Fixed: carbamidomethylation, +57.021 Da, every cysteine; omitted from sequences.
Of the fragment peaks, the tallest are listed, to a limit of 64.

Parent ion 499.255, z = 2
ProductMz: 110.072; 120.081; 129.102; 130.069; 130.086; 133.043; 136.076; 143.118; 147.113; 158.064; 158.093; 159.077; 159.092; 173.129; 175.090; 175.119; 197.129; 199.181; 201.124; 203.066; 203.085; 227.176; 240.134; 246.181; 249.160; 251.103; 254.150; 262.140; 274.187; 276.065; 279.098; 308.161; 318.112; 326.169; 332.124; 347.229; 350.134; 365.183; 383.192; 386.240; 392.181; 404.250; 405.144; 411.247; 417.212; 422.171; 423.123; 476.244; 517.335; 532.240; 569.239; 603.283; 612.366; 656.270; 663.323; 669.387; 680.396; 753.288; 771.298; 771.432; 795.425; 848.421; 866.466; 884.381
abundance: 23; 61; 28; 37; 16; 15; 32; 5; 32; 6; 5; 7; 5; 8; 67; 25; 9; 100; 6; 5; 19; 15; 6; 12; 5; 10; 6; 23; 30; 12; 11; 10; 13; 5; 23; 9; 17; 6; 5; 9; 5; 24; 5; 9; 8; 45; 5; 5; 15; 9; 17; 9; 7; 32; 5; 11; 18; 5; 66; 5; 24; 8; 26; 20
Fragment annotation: 147.113 y1 +K, 246.181 y2 +V, 347.229 y3 +T, 404.250 y4 +G, 517.335 y5 +L, 680.396 y6 +Y, 795.425 y7 +D, 866.466 y8 +A, 203.085 b2 +MA, 318.112 b3 +D, 129.102 y1-H2O, 130.086 y1-NH3, 386.240 y4-H2O, 175.090 a2, 350.134 int. ADY, 392.181 int. DYL, 136.076 imm(Y)
Peptide: MADYLGTVK
Confidence: near certain
Runners-up: none
Modified residues: none
Chemical formula: C44H72N10O14S
Calculated mass: 996.4950 Da
Matched intensity: 33%
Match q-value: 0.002
Termini: one end was not made by the enzyme
Stretches of unproven order: none

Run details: Species listed for the study: Spodoptera frugiperda and Trichoplusia ni. Recorded for this sample: strain: Sf21; material: cells; extract: tryptic peptides, high pH reversed-phase prefractionated; method: MaxQuant Andromeda peak list, HCD FTMS. Digestion protease: trypsin. The software merged each recognised isotope cluster into one peak at charge 1.